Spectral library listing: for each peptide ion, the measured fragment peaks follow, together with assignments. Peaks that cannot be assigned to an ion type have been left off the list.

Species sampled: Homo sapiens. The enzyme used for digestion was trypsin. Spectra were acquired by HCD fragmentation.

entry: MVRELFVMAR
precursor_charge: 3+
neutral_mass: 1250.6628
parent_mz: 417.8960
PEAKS
#1 mass=875.476, height=52 "b7"
#2 mass=847.484, height=61 "a7"
#3 mass=776.414, height=383 "b6"
#4 mass=748.420, height=285 "a6"
#5 mass=736.421, height=41 "y6"
#6 mass=629.346, height=443 "b5"
#7 mass=623.334, height=184 "y5"
#8 mass=601.352, height=307 "a5"
#9 mass=560.820, height=183 "y9(2+)"
#10 mass=516.261, height=289 "b4"
#11 mass=511.283, height=101 "y8(2+)"
#12 mass=498.307, height=44 "VREL internal"
#13 mass=488.266, height=112 "a4"
#14 mass=476.267, height=786 "y4"
#15 mass=459.237, height=37 "y4-NH3"
#16 mass=387.220, height=134 "b3"
#17 mass=385.220, height=55 "VRE internal"
#18 mass=377.198, height=1000 "y3"
#19 mass=360.172, height=101 "y3-NH3"
#20 mass=256.178, height=26 "VR internal"
#21 mass=246.157, height=263 "y2"
#22 mass=243.135, height=48 "EL internal"
#23 mass=231.117, height=73 "b2"
#24 mass=229.130, height=178 "y2-NH3"
#25 mass=203.122, height=177 "a2"
#26 mass=203.086, height=63 "MA internal"
#27 mass=175.120, height=609 "y1"
#28 mass=175.090, height=59 "MA-CO internal"
#29 mass=158.091, height=118 "y1-NH3"
#30 mass=157.109, height=25 "y1-H2O"
#31 mass=120.081, height=705 "immonium F"
#32 mass=112.087, height=62 "immonium R-NH3"
END
ID confidence: firm